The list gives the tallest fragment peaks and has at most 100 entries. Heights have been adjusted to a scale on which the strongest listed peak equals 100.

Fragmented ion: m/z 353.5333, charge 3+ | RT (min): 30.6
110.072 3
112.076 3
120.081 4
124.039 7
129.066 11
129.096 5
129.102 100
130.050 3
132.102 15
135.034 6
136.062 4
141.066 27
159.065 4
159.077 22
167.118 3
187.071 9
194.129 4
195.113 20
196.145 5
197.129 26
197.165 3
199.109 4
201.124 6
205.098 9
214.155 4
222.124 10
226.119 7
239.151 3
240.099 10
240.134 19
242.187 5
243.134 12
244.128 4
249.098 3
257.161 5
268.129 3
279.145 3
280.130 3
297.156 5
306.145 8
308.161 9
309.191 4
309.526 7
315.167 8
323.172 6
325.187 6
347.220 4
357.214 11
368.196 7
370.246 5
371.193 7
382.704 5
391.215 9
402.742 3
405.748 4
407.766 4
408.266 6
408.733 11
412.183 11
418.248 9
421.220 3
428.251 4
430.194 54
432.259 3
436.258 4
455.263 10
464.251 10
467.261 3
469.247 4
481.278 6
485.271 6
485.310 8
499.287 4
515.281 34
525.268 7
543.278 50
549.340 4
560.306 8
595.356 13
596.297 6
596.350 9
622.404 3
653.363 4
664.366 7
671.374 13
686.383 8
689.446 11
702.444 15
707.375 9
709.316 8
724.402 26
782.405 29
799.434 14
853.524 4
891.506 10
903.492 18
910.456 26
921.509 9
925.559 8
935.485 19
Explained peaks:
132.102  y1 +L
187.071  b2 +GE
315.167  b3 +K
430.194  b4 +D
543.278  b5 +L
671.374  b6 +K
799.434  b7 +Q
464.251  b8++ +Q
243.134  y2-NH3
371.193  y3-NH3
499.287  y4-NH3
428.251  y7-NH3++
297.156  b3-H2O
412.183  b4-H2O
525.268  b5-H2O
653.363  b6-H2O
782.405  b7-NH3
391.215  b7-H2O++
910.456  b8-NH3
159.077  a2
515.281  a5
357.214  internal KDL
370.246  internal LKQ
485.271  internal DLKQ
485.310  internal KDLK
Proposed peptides: {"GEKDLKQQL": "99%"}
Modified residues: none; Chemical formula: C45H79N13O16; Monoisotopic mass: 1057.5768 Da; Precursor error: +1.2 ppm; Explained intensity: 36%; Protein: E3 ubiquitin-protein ligase RNF8 (RNF8, O76064); Residues: 332-340

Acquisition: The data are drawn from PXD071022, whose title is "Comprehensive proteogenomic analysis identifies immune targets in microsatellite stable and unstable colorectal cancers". Species of origin: Homo sapiens. Experimental condition: material: primary tumor tissue (large intestine); clinical group: colorectal adenocarcinoma; extract: HLA class I peptides (W6/32 immunoprecipitation). The spectra come from peptides that were not subjected to protease digestion. These spectra were measured on Orbitrap Ascend.